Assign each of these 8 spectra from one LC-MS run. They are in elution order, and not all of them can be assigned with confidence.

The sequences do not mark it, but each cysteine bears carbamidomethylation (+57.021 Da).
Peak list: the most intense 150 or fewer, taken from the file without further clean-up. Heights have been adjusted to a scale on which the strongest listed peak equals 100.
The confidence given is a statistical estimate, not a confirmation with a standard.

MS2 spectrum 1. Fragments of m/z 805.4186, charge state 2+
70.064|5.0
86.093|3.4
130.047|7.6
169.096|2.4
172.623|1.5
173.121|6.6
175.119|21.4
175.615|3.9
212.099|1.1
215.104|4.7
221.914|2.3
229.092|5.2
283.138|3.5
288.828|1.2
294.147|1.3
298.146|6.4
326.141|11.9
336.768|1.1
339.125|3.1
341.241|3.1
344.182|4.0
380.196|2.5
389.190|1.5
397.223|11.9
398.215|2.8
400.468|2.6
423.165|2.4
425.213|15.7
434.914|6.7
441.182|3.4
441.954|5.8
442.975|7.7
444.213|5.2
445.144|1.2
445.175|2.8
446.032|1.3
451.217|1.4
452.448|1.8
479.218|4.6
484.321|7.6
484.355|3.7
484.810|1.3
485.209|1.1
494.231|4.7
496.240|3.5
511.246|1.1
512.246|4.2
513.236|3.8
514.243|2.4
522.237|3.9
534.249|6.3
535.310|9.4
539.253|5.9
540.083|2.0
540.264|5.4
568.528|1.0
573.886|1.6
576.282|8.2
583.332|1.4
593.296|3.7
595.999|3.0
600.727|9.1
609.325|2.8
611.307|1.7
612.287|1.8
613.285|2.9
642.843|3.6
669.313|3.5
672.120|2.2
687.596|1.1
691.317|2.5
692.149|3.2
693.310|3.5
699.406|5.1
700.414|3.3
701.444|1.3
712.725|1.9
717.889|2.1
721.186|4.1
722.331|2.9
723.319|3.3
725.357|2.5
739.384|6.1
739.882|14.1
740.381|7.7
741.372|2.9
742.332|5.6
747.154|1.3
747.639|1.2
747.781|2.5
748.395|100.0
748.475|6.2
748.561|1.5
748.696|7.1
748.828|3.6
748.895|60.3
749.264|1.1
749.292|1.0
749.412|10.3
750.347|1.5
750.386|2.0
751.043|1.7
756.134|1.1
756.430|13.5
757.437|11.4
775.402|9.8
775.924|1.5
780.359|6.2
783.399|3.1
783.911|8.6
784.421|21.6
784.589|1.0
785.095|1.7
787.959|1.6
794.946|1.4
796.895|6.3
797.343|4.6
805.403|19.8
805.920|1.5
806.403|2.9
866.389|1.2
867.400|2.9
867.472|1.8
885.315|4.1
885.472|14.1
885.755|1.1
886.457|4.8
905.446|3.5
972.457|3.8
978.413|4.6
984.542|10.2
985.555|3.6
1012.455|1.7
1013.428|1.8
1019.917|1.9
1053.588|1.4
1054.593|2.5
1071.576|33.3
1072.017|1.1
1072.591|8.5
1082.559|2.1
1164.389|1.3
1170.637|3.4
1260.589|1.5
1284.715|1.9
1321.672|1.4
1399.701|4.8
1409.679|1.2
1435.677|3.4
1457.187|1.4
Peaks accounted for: 175.119: y1; 484.321: y4; 699.406: y6; 756.430: y7; 885.472: y8; 984.542: y9; 1071.576: y10; 1170.637: y11; 642.843: y12^2; 748.395: y14^2; 212.099: b2; 326.141: b3; 539.253: b5; 725.357: b7; 867.472: y8-H2O; 739.384: y14-H2O^2; 739.882: y14-NH3^2; 423.165: b4-NH3; 522.237: b5-NH3; 298.146: a3; 796.895: parent-NH3^2; 229.092: internal-NN; 425.213: internal-PNNV; 512.246: internal-PNNVS; 611.307: internal-PNNVSV; 70.064: imm. P; 86.093: imm. L/I; 700.414: y6+i; 740.381: y14-NH3^2+i; 757.437: y7+i
Possible sequences:
- [Carbamyl]-APNNVSVEGSQPVIR | 90%
Precursor error: +0.4 ppm | Cleavages seen: 11 of 14 | Measured neutral mass: 1608.823 Da

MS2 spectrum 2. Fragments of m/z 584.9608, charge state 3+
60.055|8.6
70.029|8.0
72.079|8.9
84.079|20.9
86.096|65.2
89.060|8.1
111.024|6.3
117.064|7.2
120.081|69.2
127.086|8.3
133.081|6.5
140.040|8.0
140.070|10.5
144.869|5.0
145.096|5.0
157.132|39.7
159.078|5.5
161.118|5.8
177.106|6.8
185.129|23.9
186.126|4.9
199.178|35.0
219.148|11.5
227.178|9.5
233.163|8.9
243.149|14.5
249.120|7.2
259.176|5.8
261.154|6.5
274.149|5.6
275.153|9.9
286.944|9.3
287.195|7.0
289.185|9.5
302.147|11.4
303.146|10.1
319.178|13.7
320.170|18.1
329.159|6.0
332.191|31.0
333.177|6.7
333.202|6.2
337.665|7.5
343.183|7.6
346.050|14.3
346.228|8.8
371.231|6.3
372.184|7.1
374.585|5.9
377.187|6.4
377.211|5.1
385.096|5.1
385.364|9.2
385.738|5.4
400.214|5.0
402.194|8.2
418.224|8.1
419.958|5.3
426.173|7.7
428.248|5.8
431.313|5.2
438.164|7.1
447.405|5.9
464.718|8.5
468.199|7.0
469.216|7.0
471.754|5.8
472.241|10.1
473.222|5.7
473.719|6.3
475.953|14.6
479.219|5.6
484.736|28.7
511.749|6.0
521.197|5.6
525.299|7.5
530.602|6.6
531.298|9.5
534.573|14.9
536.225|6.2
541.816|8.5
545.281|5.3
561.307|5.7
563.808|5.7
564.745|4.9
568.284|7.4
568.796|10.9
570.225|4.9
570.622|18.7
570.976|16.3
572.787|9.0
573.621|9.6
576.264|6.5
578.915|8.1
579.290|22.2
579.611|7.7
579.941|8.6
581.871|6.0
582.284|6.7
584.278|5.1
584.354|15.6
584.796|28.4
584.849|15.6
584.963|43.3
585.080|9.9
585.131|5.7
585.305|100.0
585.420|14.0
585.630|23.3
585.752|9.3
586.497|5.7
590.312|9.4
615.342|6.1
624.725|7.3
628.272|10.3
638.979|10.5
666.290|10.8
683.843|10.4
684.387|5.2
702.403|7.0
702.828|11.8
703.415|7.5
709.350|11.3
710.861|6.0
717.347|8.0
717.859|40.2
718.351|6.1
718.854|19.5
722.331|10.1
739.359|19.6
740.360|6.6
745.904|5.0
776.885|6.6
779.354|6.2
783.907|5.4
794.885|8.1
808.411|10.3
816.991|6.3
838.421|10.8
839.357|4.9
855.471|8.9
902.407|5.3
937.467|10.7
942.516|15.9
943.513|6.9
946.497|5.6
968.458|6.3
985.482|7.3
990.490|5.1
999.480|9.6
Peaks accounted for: 289.185: y3; 145.096: y3^2; 418.224: y4; 590.312: y6; 808.411: y8; 937.467: y9; 717.859: y14^2; 319.178: b2; 717.347: b6; 582.284: b10^2; 400.214: y4-H2O; 472.241: y5-NH3; 709.350: y14-NH3^2; 302.147: b2-NH3; 464.718: b8-NH3^2; 794.885: b15-H2O^2; 579.290: parent-NH3^3; 584.963: parent^3; 72.079: imm. V; 84.079: imm. K-NH3; 120.081: imm. F; 718.351: b6+i
Possible sequences:
- FK[Carbamyl]GFGHVEFATAEAAK | 25%
- another sequence or form | 75%
Measured neutral mass: 1751.861 Da

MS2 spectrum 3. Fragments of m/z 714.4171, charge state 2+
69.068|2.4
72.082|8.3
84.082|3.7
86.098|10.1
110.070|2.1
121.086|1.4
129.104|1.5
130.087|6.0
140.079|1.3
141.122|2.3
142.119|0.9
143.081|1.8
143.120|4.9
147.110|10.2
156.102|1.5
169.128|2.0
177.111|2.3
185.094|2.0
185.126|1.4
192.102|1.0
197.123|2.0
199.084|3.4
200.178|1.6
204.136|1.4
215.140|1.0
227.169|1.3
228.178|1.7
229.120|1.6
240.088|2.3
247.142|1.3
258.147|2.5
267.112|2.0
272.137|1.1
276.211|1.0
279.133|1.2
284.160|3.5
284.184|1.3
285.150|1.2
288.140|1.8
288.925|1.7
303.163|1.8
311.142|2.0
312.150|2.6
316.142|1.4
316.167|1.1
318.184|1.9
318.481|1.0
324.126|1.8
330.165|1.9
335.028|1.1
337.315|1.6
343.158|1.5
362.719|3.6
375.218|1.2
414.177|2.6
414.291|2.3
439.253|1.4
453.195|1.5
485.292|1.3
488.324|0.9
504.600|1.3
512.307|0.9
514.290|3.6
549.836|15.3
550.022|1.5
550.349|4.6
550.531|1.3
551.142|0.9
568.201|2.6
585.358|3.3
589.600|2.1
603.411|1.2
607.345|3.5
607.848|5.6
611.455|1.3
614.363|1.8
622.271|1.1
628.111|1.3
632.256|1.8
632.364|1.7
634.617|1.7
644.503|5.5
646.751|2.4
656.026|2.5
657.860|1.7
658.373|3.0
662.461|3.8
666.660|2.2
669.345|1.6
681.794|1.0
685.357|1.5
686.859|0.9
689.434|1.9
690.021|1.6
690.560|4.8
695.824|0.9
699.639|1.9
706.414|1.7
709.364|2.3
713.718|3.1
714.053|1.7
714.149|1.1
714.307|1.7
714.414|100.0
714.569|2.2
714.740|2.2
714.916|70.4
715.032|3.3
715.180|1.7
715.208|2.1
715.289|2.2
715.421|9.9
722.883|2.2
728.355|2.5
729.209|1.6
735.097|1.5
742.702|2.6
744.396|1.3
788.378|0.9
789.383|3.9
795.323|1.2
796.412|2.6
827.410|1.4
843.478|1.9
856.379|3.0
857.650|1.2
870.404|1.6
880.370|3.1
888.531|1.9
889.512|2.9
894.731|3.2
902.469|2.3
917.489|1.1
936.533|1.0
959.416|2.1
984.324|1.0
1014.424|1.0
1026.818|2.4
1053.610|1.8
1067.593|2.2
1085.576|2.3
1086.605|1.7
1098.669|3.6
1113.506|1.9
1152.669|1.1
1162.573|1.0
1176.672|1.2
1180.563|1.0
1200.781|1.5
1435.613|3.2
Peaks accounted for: 375.218: y3; 585.358: y5; 888.531: y7; 1098.669: y9; 549.836: y9^2; 607.345: y10^2; 215.140: b2; 330.165: b3; 843.478: b7; 1053.610: b9; 1152.669: b10; 129.104: y1-H2O; 130.087: y1-NH3; 258.147: y2-H2O; 362.719: y6-NH3^2; 632.364: b11-H2O^2; 714.414: parent^2; 439.253: internal-PLVE; 72.082: imm. V; 84.082: imm. K-NH3; 86.098: imm. L/I; 714.916: parent^2+i
Possible sequences:
- LTDPIFRPLVEK | 65%
- another sequence or form | 35%
Measured neutral mass: 1426.820 Da

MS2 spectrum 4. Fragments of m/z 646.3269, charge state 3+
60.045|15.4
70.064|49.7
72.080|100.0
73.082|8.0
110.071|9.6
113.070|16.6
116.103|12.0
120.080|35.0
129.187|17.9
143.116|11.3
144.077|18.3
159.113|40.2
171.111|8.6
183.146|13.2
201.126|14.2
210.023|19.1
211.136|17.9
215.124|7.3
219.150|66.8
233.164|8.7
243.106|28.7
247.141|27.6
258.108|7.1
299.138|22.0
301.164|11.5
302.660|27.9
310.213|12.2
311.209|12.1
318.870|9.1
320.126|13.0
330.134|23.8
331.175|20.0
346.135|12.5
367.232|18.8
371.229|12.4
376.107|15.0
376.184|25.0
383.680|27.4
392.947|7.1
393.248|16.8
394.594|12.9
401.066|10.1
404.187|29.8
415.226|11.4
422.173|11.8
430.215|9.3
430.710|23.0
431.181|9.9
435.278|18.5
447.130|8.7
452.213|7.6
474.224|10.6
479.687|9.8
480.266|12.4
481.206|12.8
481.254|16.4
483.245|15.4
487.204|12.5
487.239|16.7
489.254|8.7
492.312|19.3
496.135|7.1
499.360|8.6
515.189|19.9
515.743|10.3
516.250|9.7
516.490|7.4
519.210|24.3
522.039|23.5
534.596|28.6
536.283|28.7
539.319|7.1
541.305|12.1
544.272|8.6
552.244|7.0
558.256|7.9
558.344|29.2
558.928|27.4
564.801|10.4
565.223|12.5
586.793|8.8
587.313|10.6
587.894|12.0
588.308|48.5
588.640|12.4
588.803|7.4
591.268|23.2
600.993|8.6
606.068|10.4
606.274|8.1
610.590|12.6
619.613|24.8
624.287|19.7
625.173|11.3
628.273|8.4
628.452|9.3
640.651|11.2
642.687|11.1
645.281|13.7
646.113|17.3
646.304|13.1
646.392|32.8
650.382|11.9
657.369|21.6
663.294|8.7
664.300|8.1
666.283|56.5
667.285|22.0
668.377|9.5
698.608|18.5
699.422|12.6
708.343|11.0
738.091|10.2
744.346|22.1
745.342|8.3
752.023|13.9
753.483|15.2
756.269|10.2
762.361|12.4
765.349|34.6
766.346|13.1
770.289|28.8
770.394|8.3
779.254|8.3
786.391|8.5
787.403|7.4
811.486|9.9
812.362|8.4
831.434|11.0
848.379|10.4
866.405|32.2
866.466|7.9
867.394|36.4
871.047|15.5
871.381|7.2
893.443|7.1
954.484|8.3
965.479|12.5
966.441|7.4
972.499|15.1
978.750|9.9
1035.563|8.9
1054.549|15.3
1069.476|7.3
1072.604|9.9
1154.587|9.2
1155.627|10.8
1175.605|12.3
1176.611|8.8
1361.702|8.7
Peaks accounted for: no ion series assigned
Possible sequences: unknown
Measured neutral mass: 1935.959 Da

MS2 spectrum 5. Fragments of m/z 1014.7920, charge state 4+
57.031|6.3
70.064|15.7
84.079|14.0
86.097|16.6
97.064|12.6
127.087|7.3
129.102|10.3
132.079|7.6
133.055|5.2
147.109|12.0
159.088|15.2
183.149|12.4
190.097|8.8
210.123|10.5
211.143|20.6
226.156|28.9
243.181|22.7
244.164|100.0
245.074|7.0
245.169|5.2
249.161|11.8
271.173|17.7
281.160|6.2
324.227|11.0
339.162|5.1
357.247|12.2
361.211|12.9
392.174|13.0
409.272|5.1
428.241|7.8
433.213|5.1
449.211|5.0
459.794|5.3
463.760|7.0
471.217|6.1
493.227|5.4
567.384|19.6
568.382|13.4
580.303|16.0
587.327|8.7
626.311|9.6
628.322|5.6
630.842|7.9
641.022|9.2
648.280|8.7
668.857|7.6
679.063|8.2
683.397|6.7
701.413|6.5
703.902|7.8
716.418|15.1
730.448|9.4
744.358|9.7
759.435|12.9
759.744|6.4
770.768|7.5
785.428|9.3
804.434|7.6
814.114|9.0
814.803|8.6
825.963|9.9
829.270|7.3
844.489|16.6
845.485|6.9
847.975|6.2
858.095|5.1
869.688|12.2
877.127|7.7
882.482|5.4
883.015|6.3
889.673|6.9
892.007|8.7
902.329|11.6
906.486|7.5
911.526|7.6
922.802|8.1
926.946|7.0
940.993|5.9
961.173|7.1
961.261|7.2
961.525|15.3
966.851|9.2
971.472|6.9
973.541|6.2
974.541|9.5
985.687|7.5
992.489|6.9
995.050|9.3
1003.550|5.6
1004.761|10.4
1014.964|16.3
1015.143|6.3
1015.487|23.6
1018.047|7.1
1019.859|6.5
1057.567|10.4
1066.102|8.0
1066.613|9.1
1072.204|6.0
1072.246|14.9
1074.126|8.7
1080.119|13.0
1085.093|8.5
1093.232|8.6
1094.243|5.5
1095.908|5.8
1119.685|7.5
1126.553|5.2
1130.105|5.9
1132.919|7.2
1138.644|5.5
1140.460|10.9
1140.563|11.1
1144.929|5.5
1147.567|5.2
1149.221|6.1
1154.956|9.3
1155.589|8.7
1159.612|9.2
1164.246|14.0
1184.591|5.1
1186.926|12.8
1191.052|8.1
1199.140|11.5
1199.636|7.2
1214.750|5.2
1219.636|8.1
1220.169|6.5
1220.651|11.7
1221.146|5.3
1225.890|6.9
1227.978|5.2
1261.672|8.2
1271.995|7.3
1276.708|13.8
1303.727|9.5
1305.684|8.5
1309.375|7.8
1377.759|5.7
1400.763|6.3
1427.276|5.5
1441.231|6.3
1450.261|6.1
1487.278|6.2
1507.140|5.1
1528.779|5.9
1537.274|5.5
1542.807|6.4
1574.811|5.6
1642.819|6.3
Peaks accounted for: 147.109: y1; 244.164: y2; 357.247: y3; 567.384: y5; 730.448: y6; 844.489: y7; 973.541: y8; 1159.612: y9; 580.303: y9^2; 630.842: y10^2; 1126.553: y28^3; 271.173: b2; 703.902: b12^2; 641.022: b17^3; 1074.126: b19^2; 716.418: b19^3; 1138.644: b20^2; 759.435: b20^3; 1220.169: b21^2; 1276.708: b22^2; 129.102: y1-H2O; 226.156: y2-H2O; 744.358: y12-NH3^2; 127.087: b2-H2O^2; 1130.105: b20-NH3^2; 243.181: a2; 324.227: internal-PIL; 626.311: internal-PLAESQ; 683.397: internal-PVLVHH; 70.064: imm. P; 84.079: imm. K-NH3; 86.097: imm. L/I; 245.169: y2+i; 568.382: y5+i; 845.485: y7+i
Possible sequences:
- K[Carbamyl]VPVLVHHDKPLAESQVILEYIDETWENYPILPK | 30%
- KVPVLVHHDK[Carbamyl]PLAESQVILEYIDETWENYPILPK | 5%
- another sequence or form | 65%
Measured neutral mass: 4055.139 Da

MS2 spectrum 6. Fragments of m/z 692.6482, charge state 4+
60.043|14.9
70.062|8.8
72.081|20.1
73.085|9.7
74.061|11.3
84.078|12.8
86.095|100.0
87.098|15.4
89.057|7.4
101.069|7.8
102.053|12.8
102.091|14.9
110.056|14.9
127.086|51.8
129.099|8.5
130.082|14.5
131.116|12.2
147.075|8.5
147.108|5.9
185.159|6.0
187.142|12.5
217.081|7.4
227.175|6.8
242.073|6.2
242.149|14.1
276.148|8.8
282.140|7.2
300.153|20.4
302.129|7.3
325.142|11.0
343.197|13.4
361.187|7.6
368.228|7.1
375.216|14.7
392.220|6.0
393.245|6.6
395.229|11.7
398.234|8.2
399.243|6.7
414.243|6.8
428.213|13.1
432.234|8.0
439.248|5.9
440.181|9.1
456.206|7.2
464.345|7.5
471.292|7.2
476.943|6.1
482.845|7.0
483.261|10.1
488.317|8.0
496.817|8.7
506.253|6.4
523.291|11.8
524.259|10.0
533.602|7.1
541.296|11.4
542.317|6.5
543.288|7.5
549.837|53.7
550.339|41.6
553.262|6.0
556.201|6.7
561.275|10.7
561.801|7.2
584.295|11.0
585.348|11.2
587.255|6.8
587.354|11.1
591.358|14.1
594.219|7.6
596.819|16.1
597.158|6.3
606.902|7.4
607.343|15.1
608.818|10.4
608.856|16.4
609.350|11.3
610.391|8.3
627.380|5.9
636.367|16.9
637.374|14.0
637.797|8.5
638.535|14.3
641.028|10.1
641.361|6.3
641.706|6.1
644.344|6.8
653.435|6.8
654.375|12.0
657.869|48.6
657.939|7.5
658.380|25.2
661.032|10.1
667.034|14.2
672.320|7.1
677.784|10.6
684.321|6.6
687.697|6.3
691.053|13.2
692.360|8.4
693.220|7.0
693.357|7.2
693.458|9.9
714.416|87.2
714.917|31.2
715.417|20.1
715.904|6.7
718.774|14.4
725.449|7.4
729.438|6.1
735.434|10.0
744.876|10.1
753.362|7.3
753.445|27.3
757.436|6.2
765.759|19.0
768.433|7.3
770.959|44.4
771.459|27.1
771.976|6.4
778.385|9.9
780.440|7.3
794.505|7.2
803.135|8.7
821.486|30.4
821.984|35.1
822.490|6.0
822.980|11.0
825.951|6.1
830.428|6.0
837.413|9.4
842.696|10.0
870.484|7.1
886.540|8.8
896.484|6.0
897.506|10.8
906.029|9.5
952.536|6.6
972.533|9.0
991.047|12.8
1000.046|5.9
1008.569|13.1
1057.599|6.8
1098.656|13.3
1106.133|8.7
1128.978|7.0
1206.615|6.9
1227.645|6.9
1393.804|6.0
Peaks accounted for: 74.061: y1^2; 375.216: y3; 488.317: y4; 585.348: y5; 1098.656: y9; 549.837: y9^2; 607.343: y10^2; 657.869: y11^2; 714.416: y12^2; 770.959: y13^2; 821.486: y14^2; 1057.599: y18^2; 300.153: b3; 541.296: b5; 654.375: b6; 753.445: b7; 1227.645: b11; 282.140: b3-H2O; 395.229: b4-H2O; 523.291: b5-H2O; 524.259: b5-NH3; 636.367: b6-H2O; 735.434: b7-H2O; 102.053: a1; 725.449: a7; 217.081: internal-TD; 227.175: internal-LL; 242.149: internal-LQ; 60.043: imm. S; 70.062: imm. P; 72.081: imm. V; 86.095: imm. L/I; 101.069: imm. Q; 87.098: imm. L/I+i; 550.339: y9^2+i; 637.374: b6-H2O+i; 714.917: y12^2+i; 715.417: y12^2+2i; 771.459: y13^2+i; 821.984: y14^2+i; 822.490: y14^2+2i
Possible sequences:
- EGLLQLVSDK[Carbamyl]TLLTDPIFRPLVEK | 90%
Precursor error: +3.8 ppm | Cleavages seen: 14 of 23 | Measured neutral mass: 2766.564 Da

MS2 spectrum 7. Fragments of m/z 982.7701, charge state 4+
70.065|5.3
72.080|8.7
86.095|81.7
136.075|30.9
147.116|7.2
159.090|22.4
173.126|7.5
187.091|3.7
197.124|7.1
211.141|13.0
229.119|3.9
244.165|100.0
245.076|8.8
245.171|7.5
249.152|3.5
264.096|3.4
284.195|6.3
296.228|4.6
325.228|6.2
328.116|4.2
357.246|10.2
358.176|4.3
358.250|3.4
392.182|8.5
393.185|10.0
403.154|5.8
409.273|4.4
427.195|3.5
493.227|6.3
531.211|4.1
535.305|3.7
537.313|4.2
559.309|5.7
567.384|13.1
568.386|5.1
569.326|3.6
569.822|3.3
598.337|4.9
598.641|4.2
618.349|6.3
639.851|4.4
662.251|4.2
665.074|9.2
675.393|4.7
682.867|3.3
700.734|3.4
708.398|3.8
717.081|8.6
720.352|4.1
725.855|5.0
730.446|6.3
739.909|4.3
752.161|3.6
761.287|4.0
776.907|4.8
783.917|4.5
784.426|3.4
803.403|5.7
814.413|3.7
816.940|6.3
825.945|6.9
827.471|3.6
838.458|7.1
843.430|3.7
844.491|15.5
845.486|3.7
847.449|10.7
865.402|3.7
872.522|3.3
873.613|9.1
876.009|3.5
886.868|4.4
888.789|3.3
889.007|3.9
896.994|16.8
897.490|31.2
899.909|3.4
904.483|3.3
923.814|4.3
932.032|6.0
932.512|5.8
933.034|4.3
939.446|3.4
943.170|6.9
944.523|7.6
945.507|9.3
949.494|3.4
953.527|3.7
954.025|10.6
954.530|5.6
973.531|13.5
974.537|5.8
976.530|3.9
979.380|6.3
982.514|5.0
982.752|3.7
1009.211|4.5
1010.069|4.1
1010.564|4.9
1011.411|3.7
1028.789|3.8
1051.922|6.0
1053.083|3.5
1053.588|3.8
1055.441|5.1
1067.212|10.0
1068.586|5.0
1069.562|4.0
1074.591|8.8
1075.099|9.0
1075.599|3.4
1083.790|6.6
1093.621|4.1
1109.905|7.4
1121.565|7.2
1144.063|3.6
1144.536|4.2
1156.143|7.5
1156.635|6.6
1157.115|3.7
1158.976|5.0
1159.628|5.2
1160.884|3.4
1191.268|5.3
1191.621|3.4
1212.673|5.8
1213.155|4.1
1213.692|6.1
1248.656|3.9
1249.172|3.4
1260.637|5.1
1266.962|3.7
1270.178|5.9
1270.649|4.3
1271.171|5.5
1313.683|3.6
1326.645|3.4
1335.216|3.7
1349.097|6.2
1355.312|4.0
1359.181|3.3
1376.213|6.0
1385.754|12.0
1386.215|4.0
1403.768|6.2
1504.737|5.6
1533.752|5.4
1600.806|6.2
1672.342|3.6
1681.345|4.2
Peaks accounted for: 147.116: y1; 244.165: y2; 357.246: y3; 567.384: y5; 284.195: y5^2; 730.446: y6; 844.491: y7; 973.531: y8; 1159.628: y9; 1260.637: y10; 1504.737: y12; 197.124: b2; 409.273: b4; 897.490: b8; 1068.586: b9; 675.393: b12^2; 739.909: b13^2; 847.449: b15^2; 896.994: b16^2; 598.337: b16^3; 953.527: b17^2; 1010.069: b18^2; 1074.591: b19^2; 1156.143: b20^2; 1212.673: b21^2; 1270.178: b22^2; 923.814: b24^3; 1681.345: b28^2; 1191.268: b30^3; 827.471: y7-NH3; 1600.806: y13-NH3; 838.458: b15-H2O^2; 944.523: b17-H2O^2; 1376.213: b24-H2O^2; 1533.752: b26-H2O^2; 1672.342: b28-H2O^2; 229.119: internal-ID; 245.076: internal-DE; 392.182: internal-YID; 70.065: imm. P; 72.080: imm. V; 86.095: imm. L/I; 136.075: imm. Y; 159.090: imm. W; 358.250: y3+i; 568.386: y5+i; 974.537: y8+i; 1010.564: b18^2+i; 1075.099: b19^2+i; 1075.599: b19^2+2i; 1156.635: b20^2+i
Possible sequences:
- VPVLVHHDK[Carbamyl]PLAESQVILEYIDETWENYPILPK | 85%
- another sequence or form | 15%
Precursor error: +1.4 ppm | Cleavages seen: 23 of 32 | Measured neutral mass: 3927.051 Da

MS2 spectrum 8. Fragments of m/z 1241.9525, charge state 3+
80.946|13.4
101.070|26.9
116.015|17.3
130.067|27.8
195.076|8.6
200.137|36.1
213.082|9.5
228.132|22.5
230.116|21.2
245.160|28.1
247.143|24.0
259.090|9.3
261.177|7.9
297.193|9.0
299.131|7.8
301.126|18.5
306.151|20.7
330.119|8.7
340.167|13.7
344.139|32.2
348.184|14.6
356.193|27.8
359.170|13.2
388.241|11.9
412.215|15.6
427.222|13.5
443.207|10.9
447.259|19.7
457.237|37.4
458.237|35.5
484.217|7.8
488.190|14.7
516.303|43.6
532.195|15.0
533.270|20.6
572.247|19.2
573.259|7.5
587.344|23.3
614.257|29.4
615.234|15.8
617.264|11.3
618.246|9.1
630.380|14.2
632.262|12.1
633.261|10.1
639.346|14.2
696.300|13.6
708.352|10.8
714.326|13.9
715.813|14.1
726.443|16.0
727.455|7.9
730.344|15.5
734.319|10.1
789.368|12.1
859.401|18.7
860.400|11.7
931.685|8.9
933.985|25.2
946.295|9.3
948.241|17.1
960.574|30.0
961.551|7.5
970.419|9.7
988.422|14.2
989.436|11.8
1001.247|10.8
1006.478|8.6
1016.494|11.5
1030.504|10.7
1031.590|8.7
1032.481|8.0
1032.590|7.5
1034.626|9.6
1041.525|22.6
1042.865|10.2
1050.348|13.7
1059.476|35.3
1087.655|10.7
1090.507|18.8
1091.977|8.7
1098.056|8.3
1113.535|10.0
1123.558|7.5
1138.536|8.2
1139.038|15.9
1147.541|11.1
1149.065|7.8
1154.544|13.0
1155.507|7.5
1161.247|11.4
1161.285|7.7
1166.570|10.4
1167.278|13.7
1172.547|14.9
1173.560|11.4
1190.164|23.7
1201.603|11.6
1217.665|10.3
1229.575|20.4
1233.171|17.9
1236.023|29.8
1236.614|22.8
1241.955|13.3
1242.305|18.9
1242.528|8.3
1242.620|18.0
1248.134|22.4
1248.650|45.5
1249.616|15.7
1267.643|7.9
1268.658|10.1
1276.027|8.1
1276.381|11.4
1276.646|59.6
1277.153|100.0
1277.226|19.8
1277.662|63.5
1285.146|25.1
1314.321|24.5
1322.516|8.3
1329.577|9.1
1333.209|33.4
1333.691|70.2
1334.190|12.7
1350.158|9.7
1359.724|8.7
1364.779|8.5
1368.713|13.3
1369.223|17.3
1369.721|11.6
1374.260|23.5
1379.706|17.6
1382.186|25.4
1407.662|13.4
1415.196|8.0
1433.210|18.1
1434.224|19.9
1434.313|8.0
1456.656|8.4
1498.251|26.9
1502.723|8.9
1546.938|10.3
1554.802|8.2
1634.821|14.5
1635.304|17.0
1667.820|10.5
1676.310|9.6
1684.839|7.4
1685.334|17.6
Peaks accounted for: 726.443: y8; 960.574: y10; 1031.590: y11; 516.303: y11^2; 1217.665: y12; 1248.134: y23^2; 1276.646: y24^2; 1368.713: y26^2; 1433.210: y27^2; 1684.839: y31^2; 228.132: b2; 356.193: b3; 457.237: b4; 617.264: b5; 730.344: b6; 859.401: b7; 988.422: b8; 1059.476: b9; 1172.547: b10; 1229.575: b11; 1676.310: b31^2; 1032.481: y19-NH3^2; 1267.643: y24-H2O^2; 970.419: b8-H2O; 1154.544: b10-H2O; 1155.507: b10-NH3; 1456.656: b13-NH3; 200.137: a2; 359.170: internal-GPFG; 443.207: internal-LEEA; 101.070: imm. Q; 860.400: b7+i; 1032.590: y11+i; 1173.560: b10+i; 1277.153: y24^2+i; 1277.662: y24^2+2i; 1369.223: y26^2+i; 1369.721: y26^2+2i; 1685.334: y31^2+i
Possible sequences:
- NIQTCLEEALGPFGISDWNS[Formyl]VFWAPHPGGAAIIK | 20%
- NIQTCLEEALGPFGIS[Formyl]DWNSVFWAPHPGGAAIIK | 15%
- another sequence or form | 65%
Measured neutral mass: 3722.836 Da

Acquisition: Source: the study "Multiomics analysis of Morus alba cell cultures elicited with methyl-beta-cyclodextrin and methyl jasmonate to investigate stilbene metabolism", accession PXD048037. Derived from Morus alba. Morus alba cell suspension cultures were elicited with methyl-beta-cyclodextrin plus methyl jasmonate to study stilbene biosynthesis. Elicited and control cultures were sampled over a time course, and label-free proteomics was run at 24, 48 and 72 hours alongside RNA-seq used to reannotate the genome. Recorded for this sample: material: suspension culture cells; extract: total protein, phenol extraction, tryptic digest. Enzyme: trypsin. Run on 6550 iFunnel Q-TOF LC/MS, fragmented with CID.